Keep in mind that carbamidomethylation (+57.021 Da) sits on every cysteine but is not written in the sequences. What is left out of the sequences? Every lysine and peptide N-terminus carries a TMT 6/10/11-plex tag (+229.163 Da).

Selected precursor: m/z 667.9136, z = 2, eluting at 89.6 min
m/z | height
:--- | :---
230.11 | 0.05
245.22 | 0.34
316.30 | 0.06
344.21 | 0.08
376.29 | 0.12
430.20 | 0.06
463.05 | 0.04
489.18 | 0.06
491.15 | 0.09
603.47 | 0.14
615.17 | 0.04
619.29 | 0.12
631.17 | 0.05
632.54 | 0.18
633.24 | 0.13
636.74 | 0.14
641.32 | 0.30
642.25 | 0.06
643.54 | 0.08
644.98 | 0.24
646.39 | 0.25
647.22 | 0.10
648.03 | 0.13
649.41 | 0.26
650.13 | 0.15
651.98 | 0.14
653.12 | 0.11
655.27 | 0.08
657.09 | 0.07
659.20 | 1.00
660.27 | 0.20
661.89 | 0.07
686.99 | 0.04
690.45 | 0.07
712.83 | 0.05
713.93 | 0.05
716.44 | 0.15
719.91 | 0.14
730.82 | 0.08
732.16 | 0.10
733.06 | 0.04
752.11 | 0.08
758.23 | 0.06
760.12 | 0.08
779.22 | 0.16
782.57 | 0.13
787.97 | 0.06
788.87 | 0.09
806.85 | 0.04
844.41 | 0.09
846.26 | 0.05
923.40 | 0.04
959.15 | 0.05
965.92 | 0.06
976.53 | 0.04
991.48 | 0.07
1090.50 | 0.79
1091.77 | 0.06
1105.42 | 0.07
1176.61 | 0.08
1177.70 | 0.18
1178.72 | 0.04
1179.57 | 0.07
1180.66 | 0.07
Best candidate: NFQLNLK - near certain
Mods: only the fixed ones | Molecular formula: C56[13C]8H105N13[15N]2O15 | Theoretical neutral mass: 1333.8124 Da | Mass error: +0.2 ppm | Bonds covered: 6 of 6 | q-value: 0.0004 | Source protein: Pentatricopeptide repeat-containing protein 1, mitochondrial (Ptcd1, Q8C2E4) | Precursor neutral mass: 1333.813 Da
Explained peaks: y1 (376.29), y2 (489.18), y3 (603.47), y4 (716.44), y5 (844.41), y6 (991.48), b1 (344.21), b2 (491.15), b3 (619.29), b4 (732.16), b5 (846.26), a1 (316.30), p-H2O^2 (659.20), b4 M+1 (733.06)

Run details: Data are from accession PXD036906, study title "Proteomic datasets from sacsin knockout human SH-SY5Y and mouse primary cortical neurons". The sample was sourced from Mus musculus. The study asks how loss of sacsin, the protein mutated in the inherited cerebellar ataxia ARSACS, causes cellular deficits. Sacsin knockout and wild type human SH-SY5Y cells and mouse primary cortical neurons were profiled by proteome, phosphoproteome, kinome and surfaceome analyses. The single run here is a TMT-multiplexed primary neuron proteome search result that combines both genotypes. Protease for the digest: trypsin. The technique used to fragment the peptides was CID. The fragment scans are low resolution (about ±0.5 m/z).